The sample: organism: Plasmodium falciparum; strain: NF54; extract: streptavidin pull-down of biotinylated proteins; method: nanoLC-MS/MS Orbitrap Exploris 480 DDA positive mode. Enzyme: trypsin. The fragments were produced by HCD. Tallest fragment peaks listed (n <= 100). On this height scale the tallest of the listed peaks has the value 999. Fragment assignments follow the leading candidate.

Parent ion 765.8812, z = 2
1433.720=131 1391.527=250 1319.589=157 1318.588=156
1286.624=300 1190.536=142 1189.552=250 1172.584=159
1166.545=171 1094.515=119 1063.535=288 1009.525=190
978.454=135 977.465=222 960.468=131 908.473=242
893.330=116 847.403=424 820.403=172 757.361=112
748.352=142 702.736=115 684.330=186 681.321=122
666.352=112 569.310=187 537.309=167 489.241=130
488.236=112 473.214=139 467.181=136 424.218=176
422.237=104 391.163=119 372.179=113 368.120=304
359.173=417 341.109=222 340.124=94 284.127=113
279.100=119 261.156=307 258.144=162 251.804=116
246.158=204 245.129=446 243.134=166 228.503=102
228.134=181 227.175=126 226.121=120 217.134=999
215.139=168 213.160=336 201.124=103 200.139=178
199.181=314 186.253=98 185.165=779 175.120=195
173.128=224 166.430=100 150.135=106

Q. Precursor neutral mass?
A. 1529.748 Da, which is the difference m/z − 1.00728 multiplied by 2.

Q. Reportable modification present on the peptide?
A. Nope.

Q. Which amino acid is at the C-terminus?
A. The residue is lysine (K).

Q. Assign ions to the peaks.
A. 261.156 -> y2 +NK, 424.218 -> y3 +Y, 537.309 -> y4 +L, 666.352 -> y5 +E, 908.473 -> y7 +LE, 1009.525 -> y8 +T, 1172.584 -> y9 +Y, 1286.624 -> y10 +N, 1433.720 -> y11 +F, 245.129 -> b2 +PF, 359.173 -> b3 +N, 847.403 -> b7-H2O, 217.134 -> a2, 757.361 -> prec-NH3 2+, 372.179 -> LEE internal

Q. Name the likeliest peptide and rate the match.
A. PFNYTLEELYNK
Confidence in the match: almost certain

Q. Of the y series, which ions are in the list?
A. y2, y3, y4, y5, y7, y8, y9, y10 and y11.